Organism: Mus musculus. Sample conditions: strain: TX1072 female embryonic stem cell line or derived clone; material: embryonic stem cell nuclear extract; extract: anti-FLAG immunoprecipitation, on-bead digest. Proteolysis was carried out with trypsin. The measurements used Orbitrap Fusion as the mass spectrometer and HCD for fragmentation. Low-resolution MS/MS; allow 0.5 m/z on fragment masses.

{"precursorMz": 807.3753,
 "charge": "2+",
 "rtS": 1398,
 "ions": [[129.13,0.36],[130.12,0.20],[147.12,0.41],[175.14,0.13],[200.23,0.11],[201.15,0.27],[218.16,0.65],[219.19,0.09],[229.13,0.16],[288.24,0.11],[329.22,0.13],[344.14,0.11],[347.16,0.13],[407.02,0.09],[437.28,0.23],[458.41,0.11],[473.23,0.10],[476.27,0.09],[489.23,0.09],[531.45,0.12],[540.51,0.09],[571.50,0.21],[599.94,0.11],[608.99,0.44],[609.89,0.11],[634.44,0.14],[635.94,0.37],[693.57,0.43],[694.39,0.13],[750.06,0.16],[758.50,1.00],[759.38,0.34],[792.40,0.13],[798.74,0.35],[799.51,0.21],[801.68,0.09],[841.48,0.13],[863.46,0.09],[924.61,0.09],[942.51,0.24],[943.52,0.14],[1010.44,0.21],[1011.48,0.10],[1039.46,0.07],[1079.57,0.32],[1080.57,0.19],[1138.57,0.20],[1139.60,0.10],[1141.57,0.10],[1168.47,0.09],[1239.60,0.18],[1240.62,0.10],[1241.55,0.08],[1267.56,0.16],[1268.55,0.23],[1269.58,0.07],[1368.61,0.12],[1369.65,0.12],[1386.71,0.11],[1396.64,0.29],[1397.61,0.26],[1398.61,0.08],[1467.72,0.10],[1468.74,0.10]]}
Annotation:
y1 +K 147.12
y2 +A 218.16
y3 +E 347.16
y4 +E 476.27
y9 1141.57
y9^2 571.50
y10^2 +E 635.94
y11^2 +D 693.57
b2 +VE 229.13
b3 +D 344.14
b4 +E 473.23
b6 +YR 792.40
b7 +A 863.46
b8 +F 1010.44
b9 +Q 1138.57
b10 +E 1267.56
b10^2 634.44
b11 +E 1396.64
b12 +A 1467.72
y1-H2O 129.13
y2-H2O 200.23
y3-H2O 329.22
a10 1239.60
a2 or y2-NH3 201.15
y11-NH3 or a11 1368.61
precursor-H2O^2 798.74
b8 M+1 1011.48
b9 M+1 1139.60
b11 M+1 1397.61
b12 M+1 1468.74
Interpretation: VEDEYRAFQEEAK
Certainty: 99%
Error: -0.5 ppm
Cleavages seen: 10 of 12
Taxon: Mus musculus
Measured neutral mass: 1612.736 Da